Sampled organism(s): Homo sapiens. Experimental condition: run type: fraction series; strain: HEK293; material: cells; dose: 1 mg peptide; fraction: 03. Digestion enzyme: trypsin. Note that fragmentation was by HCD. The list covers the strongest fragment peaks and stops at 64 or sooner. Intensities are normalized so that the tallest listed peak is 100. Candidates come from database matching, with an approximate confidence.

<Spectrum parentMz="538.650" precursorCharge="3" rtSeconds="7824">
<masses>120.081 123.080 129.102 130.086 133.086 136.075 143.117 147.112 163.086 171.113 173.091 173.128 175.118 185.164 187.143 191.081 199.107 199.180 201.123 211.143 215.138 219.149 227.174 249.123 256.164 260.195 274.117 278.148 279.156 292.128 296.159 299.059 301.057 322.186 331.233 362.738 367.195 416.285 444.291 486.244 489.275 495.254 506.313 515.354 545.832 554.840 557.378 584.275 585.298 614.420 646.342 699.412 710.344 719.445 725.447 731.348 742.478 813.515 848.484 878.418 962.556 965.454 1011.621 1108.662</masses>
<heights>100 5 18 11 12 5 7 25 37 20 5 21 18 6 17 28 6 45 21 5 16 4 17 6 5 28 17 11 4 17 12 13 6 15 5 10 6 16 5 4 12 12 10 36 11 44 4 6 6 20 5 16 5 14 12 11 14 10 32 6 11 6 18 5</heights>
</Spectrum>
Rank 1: [+43.0058]-FTITPPTAQVVGVLK (90%)
Modifications: carbamylation on the N-terminus | Intensity explained: 62% | Cleavages seen: 11 of 14 | From protein: F-actin-capping protein subunit alpha-1 (CAPZA1, P52907) | Location: 179-193 | Protein's organism: Homo sapiens | Residues the ladder does not order: I3-T4, P6-T7, G12-V13
Assignments: 120.081 imm. F, 554.840 y11(2+), 163.086 a1, 515.354 y5, 260.195 y2, 191.081 b1, 147.112 y1, 171.113 TP-CO internal, 614.420 y6, 129.102 y1-H2O, 1011.621 y10, 187.143 TI-CO internal, 292.128 b2, 274.117 b2-H2O, 215.138 TI internal, 416.285 y4, 742.478 y7, 296.159 TPP internal, 495.254 PPTAQ internal, 725.447 y7-NH3, 130.086 y1-NH3, 278.148 TPP-H2O internal, 545.832 y11-H2O(2+), 813.515 y8, 506.313 y10(2+), 199.107 TP internal, 585.298 b5-H2O, 367.195 PPTA internal, 256.164 VVG internal, 1108.662 y11, 173.091 TA internal